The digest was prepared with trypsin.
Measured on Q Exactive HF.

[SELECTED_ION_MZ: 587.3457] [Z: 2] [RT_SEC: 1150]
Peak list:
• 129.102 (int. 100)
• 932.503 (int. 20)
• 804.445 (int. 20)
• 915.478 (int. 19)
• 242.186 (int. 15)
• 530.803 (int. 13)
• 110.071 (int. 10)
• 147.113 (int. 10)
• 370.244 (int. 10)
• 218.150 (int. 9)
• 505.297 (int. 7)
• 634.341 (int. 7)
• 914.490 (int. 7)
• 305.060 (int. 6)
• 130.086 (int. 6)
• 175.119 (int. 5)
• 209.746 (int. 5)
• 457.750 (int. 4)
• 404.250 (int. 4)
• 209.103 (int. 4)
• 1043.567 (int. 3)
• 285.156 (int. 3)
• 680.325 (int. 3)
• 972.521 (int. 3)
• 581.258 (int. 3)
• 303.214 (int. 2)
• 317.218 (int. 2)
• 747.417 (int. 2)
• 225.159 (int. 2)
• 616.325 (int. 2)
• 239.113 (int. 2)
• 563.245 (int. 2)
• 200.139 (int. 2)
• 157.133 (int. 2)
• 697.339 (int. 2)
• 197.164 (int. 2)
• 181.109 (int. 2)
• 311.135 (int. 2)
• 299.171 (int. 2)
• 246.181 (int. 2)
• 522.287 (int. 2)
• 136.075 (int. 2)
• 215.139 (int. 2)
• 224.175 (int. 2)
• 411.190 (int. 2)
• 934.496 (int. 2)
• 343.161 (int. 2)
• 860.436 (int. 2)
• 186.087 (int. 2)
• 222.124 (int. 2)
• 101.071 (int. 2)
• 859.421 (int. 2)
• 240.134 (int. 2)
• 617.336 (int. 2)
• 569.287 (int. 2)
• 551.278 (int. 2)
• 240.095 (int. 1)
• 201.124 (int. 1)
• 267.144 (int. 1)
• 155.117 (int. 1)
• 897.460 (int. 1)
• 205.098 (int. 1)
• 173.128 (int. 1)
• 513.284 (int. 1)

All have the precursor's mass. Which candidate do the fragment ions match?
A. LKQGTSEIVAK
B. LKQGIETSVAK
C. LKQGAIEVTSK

B, i.e. LKQGIETSVAK. Matching b and y ions: 9 for A, 12 for B and 7 for C.

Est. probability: 0.99
Ion assignments:
147.11 y1
218.15 y2
317.22 y3
404.25 y4
505.30 y5
634.34 y6
747.42 y7
804.45 y8
932.50 y9
530.80 y10++
242.19 b2
370.24 b3
129.10 y1-H2O
130.09 y1-NH3
200.14 y2-H2O
201.12 y2-NH3
616.33 y6-H2O
914.49 y9-H2O
915.48 y9-NH3
457.75 y9-H2O++
1043.57 y10-NH3
522.29 y10-NH3++
224.18 b2-H2O
225.16 b2-NH3
186.09 QG internal
299.17 QGI internal
101.07 imm Q